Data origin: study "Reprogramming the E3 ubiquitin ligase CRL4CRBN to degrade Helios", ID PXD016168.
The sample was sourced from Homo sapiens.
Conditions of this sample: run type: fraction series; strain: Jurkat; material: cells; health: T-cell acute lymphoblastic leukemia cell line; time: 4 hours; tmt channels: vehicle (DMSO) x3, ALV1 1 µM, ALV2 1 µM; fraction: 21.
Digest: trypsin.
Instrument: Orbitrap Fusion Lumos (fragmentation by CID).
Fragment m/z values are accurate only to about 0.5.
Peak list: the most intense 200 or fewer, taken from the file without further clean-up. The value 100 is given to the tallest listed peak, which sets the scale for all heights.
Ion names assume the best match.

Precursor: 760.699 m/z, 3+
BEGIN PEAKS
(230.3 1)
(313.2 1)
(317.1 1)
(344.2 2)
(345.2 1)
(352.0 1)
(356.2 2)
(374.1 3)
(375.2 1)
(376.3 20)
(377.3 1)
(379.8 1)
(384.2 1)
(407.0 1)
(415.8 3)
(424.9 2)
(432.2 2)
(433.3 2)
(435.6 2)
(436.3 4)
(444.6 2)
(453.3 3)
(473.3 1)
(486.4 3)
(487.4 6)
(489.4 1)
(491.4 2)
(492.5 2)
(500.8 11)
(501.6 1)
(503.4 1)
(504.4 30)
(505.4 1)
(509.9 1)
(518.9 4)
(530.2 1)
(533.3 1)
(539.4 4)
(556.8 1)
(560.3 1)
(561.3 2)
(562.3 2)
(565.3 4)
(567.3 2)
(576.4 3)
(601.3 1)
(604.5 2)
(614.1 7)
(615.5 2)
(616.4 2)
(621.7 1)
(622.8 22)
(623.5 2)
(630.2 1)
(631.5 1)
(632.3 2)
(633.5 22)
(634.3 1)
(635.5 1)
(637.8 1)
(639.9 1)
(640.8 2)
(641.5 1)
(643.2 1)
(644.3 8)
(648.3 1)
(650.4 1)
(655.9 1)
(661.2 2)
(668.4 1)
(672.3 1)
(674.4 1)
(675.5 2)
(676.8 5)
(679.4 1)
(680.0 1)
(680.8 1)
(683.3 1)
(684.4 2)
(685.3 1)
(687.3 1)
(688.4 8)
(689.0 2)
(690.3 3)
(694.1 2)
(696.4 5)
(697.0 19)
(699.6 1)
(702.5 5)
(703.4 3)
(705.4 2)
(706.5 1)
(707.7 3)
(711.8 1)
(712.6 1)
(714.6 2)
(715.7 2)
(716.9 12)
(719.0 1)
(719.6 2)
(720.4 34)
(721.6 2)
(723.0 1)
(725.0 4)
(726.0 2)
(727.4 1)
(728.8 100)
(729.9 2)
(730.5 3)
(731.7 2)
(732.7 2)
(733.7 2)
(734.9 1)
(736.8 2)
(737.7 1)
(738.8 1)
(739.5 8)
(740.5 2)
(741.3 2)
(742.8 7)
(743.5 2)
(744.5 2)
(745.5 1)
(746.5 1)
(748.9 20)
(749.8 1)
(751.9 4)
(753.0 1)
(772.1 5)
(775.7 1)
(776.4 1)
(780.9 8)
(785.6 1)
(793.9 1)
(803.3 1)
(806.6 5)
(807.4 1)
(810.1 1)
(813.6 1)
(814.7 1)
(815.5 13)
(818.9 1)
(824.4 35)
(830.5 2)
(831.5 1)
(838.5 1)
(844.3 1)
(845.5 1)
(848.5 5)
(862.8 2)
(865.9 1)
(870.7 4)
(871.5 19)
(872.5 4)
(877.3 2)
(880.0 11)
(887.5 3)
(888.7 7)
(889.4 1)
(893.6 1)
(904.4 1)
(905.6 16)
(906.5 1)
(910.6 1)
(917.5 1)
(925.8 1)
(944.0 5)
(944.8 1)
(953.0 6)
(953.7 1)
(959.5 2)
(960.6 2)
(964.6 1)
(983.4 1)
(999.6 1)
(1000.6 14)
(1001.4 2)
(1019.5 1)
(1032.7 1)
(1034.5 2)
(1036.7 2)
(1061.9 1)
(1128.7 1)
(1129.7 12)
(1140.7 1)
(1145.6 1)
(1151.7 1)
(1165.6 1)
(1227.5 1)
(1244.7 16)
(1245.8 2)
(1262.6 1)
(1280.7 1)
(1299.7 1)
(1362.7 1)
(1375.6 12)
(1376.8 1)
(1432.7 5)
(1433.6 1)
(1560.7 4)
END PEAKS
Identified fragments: 376.3 is y1 +K(tmt) | 504.4 is y2 +Q | 633.5 is y3 +E | 720.4 is y4 +S | 848.5 is y5 +Q | 424.9 is y5++ | 905.6 is y6 +G | 453.3 is y6++ | 518.9 is y7++ +M | 576.4 is y8++ +D | 640.8 is y9++ +E | 705.4 is y10++ +E | 644.3 is b4 | 871.5 is b6 +NL | 1000.6 is b7 +E | 500.8 is b7++ | 1129.7 is b8 +E | 565.3 is b8++ | 1244.7 is b9 +D | 622.8 is b9++ | 1375.6 is b10 +M | 688.4 is b10++ | 1432.7 is b11 +G | 716.9 is b11++ | 1560.7 is b12 +Q | 780.9 is b12++ | 824.4 is b13++ +S | 953.0 is b15++ +EQ | 486.4 is y2-H2O | 487.4 is y2-NH3 | 615.5 is y3-H2O | 702.5 is y4-H2O | 887.5 is y6-H2O | 815.5 is b13-H2O++ | 880.0 is b14-H2O++ | 944.0 is b15-H2O++ | 377.3 is y1 iso1 | 505.4 is y2 iso1 | 721.6 is y4 iso1 | 872.5 is b6 iso1 | 906.5 is y6 iso1 | 1001.4 is b7 iso1 | 1245.8 is b9 iso1 | 1376.8 is b10 iso1 | 1433.6 is b11 iso1
Candidate: (tmt)-NS(fo)GQNLEEDMGQSEQK(tmt)
ID confidence: 85%
Calculated monoisotopic mass: 2279.0741 Da; Backbone bonds with an ion: 11 of 15; From protein: GrpE protein homolog 1, mitochondrial (GRPEL1, Q9HAV7); Location: 35-50; Protein's organism: Homo sapiens; Neutral mass: 2279.075 Da